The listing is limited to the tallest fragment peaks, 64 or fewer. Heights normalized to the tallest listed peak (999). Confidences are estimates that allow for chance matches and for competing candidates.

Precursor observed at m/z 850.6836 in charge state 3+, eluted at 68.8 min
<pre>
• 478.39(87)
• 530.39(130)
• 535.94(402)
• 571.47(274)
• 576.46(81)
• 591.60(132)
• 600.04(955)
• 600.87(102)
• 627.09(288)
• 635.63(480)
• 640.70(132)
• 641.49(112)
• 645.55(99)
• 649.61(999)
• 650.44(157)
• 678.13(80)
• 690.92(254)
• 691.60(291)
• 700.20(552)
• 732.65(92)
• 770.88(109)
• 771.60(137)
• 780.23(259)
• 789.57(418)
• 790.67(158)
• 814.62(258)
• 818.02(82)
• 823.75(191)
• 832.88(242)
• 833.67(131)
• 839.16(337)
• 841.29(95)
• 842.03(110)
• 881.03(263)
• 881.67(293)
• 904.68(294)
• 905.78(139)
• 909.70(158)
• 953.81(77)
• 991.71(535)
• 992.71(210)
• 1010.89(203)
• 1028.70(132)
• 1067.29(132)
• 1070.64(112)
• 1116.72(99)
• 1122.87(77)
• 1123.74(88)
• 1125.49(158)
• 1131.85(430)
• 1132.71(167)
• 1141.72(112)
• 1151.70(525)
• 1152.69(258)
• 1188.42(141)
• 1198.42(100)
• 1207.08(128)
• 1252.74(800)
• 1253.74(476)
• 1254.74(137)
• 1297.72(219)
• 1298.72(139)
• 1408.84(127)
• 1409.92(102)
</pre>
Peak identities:
530.39	y4
645.55	y5 +D
732.65	y6 +S
789.57	y7 +G
904.68	y8 +D
991.71	y9 +S
1151.70	y10 +C[Carbamidomethyl]
576.46	y10 2+
1252.74	y11 +T
627.09	y11 2+
1408.84	y13 +GV
1207.08	y21 2+
700.20	b12 2+
881.67	b15 2+ +C[Carbamidomethyl]SD
953.81	b17 2+ +GS
1131.85	b20 2+ +DLE
1116.72	y20-H2O 2+
1122.87	b20-H2O 2+
691.60	b12-H2O 2+ or y19-H2O 3+
771.60	y7-H2O or b13-H2O 2+
1125.49	b9-NH3 or y20 2+
790.67	y7 M+1
905.78	y8 M+1
992.71	y9 M+1
1152.69	y10 M+1
1253.74	y11 M+1
1409.92	y13 M+1
Proposed sequence: HYC[Carbamidomethyl]NHN[Deamidated]EDAGVTC[Carbamidomethyl]SDGSDLELR
Reliability: low
Lower-ranked matches: HYC[Carbamidomethyl]N[Deamidated]HNEDAGVTC[Carbamidomethyl]SDGSDLELR, low
The site of the modification is ambiguous.
Protein match: Scavenger receptor cysteine-rich type 1 protein M130 (CD163, Q86VB7)
Position in protein: 353-374
Taxon: Homo sapiens
Measured neutral mass: 2549.029 Da

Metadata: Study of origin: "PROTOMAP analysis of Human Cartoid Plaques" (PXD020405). organism=Homo sapiens. Recorded for this sample: material: carotid atherosclerotic plaque tissue; clinical group: carotid atherosclerosis; method: SDS-PAGE in-gel tryptic digest, label-free LC-MS/MS; fraction: gel band 3. The digest was prepared with trypsin. Spectra were acquired by CID fragmentation. The fragment scans are low resolution (about ±0.5 m/z).